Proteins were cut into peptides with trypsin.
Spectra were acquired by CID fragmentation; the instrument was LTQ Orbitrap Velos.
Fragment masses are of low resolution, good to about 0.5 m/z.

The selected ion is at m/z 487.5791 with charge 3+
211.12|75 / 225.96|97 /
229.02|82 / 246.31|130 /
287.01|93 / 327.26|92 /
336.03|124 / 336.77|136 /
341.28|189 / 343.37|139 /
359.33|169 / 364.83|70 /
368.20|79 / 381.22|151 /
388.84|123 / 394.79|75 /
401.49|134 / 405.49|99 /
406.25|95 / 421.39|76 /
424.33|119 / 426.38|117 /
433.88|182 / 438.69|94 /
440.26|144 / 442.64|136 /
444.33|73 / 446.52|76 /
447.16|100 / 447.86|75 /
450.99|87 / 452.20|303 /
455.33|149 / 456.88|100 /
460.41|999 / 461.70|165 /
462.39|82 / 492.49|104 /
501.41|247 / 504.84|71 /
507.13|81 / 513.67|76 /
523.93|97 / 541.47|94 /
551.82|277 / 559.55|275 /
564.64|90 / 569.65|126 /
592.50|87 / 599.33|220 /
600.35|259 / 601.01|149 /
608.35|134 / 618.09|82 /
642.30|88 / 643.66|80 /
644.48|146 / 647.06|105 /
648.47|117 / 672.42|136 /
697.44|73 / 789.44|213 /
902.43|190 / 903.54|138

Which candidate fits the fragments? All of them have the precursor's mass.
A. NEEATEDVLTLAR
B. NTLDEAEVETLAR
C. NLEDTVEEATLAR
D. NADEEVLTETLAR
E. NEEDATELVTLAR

NEEDATELVTLAR, listed as E.

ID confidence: 0.99
Fragment assignments:
246.31	y(2)
336.77	y(6)++
341.28	y(3)-H2O
359.33	y(3)
401.49	y(7)++
460.41	y(4)
501.41	b(9)++
551.82	b(10)++
559.55	y(5)
608.35	b(11)++
672.42	y(6)
789.44	b(7)
902.43	b(8)
903.54	b(8) 13C